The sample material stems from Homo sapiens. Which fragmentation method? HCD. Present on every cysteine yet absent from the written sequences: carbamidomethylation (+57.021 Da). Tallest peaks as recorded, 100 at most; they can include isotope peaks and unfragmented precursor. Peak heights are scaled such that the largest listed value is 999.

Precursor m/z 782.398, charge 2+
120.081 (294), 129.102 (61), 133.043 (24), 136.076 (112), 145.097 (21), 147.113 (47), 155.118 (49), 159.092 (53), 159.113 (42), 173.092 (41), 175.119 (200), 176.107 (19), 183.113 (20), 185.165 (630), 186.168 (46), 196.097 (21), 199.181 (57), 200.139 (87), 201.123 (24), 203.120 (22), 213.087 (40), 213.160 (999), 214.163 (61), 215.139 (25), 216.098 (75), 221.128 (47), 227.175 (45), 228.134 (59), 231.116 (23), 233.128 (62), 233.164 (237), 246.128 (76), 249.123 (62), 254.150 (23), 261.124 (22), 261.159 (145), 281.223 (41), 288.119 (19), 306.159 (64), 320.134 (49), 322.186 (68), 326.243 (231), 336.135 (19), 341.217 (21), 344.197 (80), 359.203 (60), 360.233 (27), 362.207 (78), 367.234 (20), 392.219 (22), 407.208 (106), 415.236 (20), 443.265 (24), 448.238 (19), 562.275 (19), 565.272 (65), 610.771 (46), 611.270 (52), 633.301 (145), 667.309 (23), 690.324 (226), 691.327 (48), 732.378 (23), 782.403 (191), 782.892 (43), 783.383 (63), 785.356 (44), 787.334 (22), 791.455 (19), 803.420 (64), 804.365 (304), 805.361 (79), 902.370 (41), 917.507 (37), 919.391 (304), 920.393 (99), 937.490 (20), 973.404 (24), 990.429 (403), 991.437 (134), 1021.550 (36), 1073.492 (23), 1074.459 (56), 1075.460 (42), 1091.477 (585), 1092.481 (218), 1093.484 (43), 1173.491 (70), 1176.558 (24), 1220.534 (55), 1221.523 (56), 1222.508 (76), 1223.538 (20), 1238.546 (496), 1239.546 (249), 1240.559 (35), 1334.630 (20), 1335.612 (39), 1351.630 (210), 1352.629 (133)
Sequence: LVIFTADNGPETMR (confidence 99%)
PTMs: none | Matched intensity: 76% | Observed mass: 1562.781 Da | Stretches of unproven order: L1-V2, P10-E11
Annotated peaks: 120.081 = imm(F); 145.097 = int. TA-CO; 173.092 = int. TA; 175.119 = y1; 185.165 = a2; 186.168 = a2 13C; 213.160 = b2; 214.163 = b2 13C; 221.128 = int. FT-CO; 233.164 = int. IF-CO; 249.123 = int. FT; 261.159 = int. IF; 288.119 = int. TAD; 306.159 = y2; 326.243 = b3; 344.197 = int. IFT-H2O; 362.207 = int. IFT; 407.208 = y3; 610.771 = y11-H2O 2+; 611.270 = y11-H2O 2+ 13C; 633.301 = y5; 667.309 = y12-H2O 2+; 690.324 = y6; 691.327 = y6 13C; 787.334 = y7-NH3; 804.365 = y7; 805.361 = y7 13C; 902.370 = y8-NH3; 919.391 = y8; 920.393 = y8 13C; 973.404 = y9-NH3; 990.429 = y9; 991.437 = y9 13C; 1074.459 = y10-NH3; 1075.460 = y10-NH3 13C; 1091.477 = y10; 1092.481 = y10 13C; 1093.484 = y10 13C2; 1220.534 = y11-H2O; 1221.523 = y11-NH3; 1238.546 = y11; 1239.546 = y11 13C; 1240.559 = y11 13C2; 1351.630 = y12; 1352.629 = y12 13C